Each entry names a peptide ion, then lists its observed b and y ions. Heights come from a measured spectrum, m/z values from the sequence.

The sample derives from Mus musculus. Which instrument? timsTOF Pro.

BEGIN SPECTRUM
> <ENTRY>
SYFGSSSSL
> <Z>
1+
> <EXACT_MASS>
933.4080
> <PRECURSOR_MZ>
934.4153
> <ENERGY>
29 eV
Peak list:
480.2300 : 64 = y5
537.2515 : 79 = y6
542.2245 : 21 = b5
629.2566 : 21 = b6
684.3199 : 69 = y7
716.2886 : 33 = b7
803.3206 : 100 = b8
847.3832 : 21 = y8
END SPECTRUM

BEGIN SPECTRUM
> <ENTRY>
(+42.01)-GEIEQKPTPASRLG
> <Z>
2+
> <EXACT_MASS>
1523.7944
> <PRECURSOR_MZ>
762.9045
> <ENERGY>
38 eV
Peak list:
342.1660 : 25 = b3
432.2565 : 19 = y4
471.2086 : 94 = b4
503.2936 : 23 = y5
599.2672 : 41 = b5
600.3464 : 23 = y6
727.3621 : 30 = b6
798.4468 : 100 = y8
824.4149 : 51 = b7
925.4625 : 22 = b8
926.5418 : 18 = y9
1054.6003 : 15 = y10
END SPECTRUM

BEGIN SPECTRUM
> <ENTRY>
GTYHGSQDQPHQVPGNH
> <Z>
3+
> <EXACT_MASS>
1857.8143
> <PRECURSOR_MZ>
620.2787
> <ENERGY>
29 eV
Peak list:
424.1939 : 31 = y4
459.1987 : 46 = b4
516.2202 : 41 = b5
564.7627 : 54 = y10(2+)
603.2521 : 40 = b6
668.7869 : 74 = b12(2+)
700.8187 : 68 = y13(2+)
731.3107 : 12 = b7
769.3482 : 67 = y14(2+)
788.3798 : 58 = y7
846.3376 : 49 = b8
852.3797 : 68 = b16(2+)
885.4326 : 49 = y8
974.3962 : 100 = b9
END SPECTRUM

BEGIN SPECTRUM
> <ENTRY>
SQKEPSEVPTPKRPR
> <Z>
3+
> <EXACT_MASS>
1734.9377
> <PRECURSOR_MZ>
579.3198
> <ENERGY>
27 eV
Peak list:
473.2354 : 61 = b4
632.3621 : 100 = y11(2+)
696.8834 : 80 = y12(2+)
760.9308 : 90 = y13(2+)
786.3628 : 59 = b7
END SPECTRUM

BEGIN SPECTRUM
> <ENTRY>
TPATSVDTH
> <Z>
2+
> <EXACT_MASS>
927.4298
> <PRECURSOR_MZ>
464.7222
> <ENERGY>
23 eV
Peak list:
372.1514 : 100 = y3
458.2245 : 27 = b5
558.2518 : 64 = y5
659.2995 : 57 = y6
672.3199 : 52 = b7
730.3366 : 23 = y7
827.3894 : 62 = y8
END SPECTRUM

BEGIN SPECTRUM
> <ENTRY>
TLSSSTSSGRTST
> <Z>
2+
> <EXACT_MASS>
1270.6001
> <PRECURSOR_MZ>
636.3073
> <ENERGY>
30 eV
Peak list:
302.1711 : 82 = b3
521.2678 : 70 = y5
577.2828 : 38 = b6
608.2998 : 46 = y6
664.3148 : 39 = b7
695.3318 : 94 = y7
751.3469 : 42 = b8
796.3795 : 54 = y8
883.4116 : 55 = y9
970.4436 : 77 = y10
1057.4756 : 100 = y11
1065.5171 : 38 = b11
END SPECTRUM

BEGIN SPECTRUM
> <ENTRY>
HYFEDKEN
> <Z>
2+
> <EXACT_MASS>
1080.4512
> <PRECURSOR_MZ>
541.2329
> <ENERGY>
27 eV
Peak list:
301.1295 : 100 = b2
390.1983 : 58 = y3
448.1979 : 88 = b3
505.2253 : 64 = y4
577.2405 : 47 = b4
634.2679 : 45 = y5
692.2675 : 78 = b5
781.3363 : 80 = y6
820.3624 : 61 = b6
944.3996 : 62 = y7
949.4050 : 56 = b7
END SPECTRUM

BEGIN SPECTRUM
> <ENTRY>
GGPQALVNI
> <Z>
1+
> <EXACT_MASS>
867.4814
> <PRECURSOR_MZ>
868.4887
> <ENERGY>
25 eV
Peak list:
340.1616 : 12 = b4
345.2133 : 7 = y3
411.1987 : 18 = b5
458.2973 : 9 = y4
524.2827 : 63 = b6
529.3344 : 6 = y5
623.3511 : 100 = b7
657.3930 : 3 = y6
737.3940 : 27 = b8
754.4457 : 13 = y7
811.4672 : 4 = y8
END SPECTRUM

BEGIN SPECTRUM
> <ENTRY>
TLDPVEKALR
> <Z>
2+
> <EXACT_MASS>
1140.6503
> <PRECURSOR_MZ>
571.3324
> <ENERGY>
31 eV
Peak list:
330.1660 : 32 = b3
359.2401 : 39 = y3
427.2187 : 38 = b4
487.3351 : 26 = y4
526.2872 : 18 = b5
616.3777 : 74 = y5
655.3297 : 43 = b6
715.4461 : 49 = y6
812.4988 : 100 = y7
927.5258 : 40 = y8
967.5459 : 26 = b9
END SPECTRUM

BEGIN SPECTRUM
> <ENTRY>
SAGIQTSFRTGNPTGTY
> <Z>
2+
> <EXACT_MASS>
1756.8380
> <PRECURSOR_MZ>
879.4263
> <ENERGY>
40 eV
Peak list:
329.1819 : 60 = b4
340.1503 : 53 = y3
457.2405 : 42 = b5
538.2507 : 100 = y5
558.2882 : 19 = b6
645.3203 : 28 = b7
652.2937 : 20 = y6
709.3151 : 20 = y7
792.3887 : 47 = b8
810.3629 : 27 = y8
948.4897 : 39 = b9
966.4639 : 20 = y9
END SPECTRUM

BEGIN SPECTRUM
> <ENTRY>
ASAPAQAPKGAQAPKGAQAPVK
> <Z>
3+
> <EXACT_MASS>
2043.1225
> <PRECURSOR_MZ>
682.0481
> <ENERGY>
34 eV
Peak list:
327.1663 : 46 = b4
343.2340 : 57 = y3
398.2034 : 23 = b5
414.2711 : 23 = y4
448.2716 : 89 = y9(2+)
483.7902 : 54 = y10(2+)
526.2620 : 41 = b6
539.7856 : 24 = b12(2+)
542.3297 : 10 = y5
547.8195 : 36 = y11(2+)
575.3042 : 80 = b13(2+)
583.3380 : 31 = y12(2+)
597.2991 : 22 = b7
611.8488 : 43 = y13(2+)
613.3668 : 15 = y6
670.3882 : 33 = y7
675.8962 : 22 = y14(2+)
724.4226 : 100 = y15(2+)
759.9412 : 58 = y16(2+)
798.4832 : 19 = y8
815.9366 : 13 = b18(2+)
822.4468 : 4 = b9
823.9705 : 64 = y17(2+)
851.4552 : 27 = b19(2+)
859.4890 : 35 = y18(2+)
895.5359 : 21 = y9
899.9816 : 25 = b20(2+)
908.0154 : 52 = y19(2+)
943.5340 : 27 = y20(2+)
949.5157 : 26 = b21(2+)
950.5054 : 41 = b11
966.5731 : 21 = y10
987.0500 : 28 = y21(2+)
1078.5640 : 10 = b12
1094.6317 : 13 = y11
END SPECTRUM

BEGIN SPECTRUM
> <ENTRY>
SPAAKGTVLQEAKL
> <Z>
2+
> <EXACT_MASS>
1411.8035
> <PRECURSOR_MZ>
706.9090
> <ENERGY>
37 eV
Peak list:
331.2340 : 85 = y3
455.2613 : 76 = b5
460.2766 : 61 = y4
588.3351 : 84 = y5
701.4192 : 100 = y6
712.3988 : 59 = b8
800.4876 : 49 = y7
825.4829 : 56 = b9
953.5414 : 84 = b10
958.5568 : 93 = y9
1082.5841 : 61 = b11
1086.6517 : 66 = y10
END SPECTRUM

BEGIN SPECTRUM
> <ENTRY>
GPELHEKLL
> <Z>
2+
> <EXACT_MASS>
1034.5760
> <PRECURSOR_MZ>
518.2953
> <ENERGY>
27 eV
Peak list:
373.2809 : 38 = y3
397.2082 : 30 = b4
502.3235 : 57 = y4
534.2671 : 30 = b5
639.3824 : 100 = y5
663.3097 : 50 = b6
752.4665 : 58 = y6
791.4046 : 69 = b7
881.5091 : 41 = y7
904.4887 : 28 = b8
978.5618 : 17 = y8
END SPECTRUM

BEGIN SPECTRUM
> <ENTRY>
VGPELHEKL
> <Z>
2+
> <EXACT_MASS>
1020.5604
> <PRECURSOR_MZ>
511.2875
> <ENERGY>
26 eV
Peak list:
389.2395 : 34 = y3
496.2766 : 27 = b5
526.2984 : 99 = y4
633.3355 : 45 = b6
639.3824 : 99 = y5
762.3781 : 34 = b7
768.4250 : 86 = y6
865.4778 : 76 = y7
890.4730 : 44 = b8
922.4993 : 100 = y8
END SPECTRUM